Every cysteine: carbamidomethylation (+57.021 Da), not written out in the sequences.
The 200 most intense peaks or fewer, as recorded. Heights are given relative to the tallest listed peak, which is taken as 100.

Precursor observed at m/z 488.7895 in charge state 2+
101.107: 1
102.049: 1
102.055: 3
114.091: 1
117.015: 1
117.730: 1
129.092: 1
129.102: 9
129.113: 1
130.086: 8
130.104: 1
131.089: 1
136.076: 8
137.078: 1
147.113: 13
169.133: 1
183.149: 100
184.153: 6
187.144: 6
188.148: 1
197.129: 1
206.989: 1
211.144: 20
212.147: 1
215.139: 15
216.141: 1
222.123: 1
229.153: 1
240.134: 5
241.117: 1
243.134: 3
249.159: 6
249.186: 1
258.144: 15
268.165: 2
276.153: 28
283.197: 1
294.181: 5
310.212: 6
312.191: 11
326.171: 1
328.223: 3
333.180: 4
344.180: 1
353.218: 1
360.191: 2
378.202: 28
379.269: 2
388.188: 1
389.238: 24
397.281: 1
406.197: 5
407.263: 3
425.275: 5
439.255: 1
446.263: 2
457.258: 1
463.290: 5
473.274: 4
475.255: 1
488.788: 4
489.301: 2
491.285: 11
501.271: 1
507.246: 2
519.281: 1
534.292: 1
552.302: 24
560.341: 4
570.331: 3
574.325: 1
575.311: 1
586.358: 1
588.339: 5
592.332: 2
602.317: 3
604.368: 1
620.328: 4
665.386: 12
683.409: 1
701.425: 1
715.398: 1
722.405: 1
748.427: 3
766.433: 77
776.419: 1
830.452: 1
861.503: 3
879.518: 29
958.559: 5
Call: TLLLYPEK, about even; or EIDVLIFK, less likely
Measured neutral mass: 975.564 Da
Peaks accounted for, assuming the first: 147.113 (y1 +K) | 276.153 (y2 +E) | 215.139 (b2 +TL) | 328.223 (b3 +L) | 604.368 (b5 +LY) | 701.425 (b6 +P) | 830.452 (b7 +E) | 129.102 (y1-H2O) | 130.086 (y1-NH3) | 258.144 (y2-H2O) | 197.129 (b2-H2O) | 310.212 (b3-H2O) | 586.358 (b5-H2O) | 683.409 (b6-H2O) | 187.144 (a2) | 488.788 (parent(2+)) | 101.107 (imm K) | 102.055 (imm E) | 136.076 (imm Y) | 130.104 (y1-H2O isotope) | 131.089 (y1-NH3 isotope) | 137.078 (imm Y isotope) | 188.148 (a2 isotope) | 216.141 (b2 isotope)

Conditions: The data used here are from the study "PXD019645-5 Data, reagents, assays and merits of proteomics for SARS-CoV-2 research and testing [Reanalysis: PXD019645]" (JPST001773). The protease used was trypsin. The data come from Orbitrap Fusion Lumos.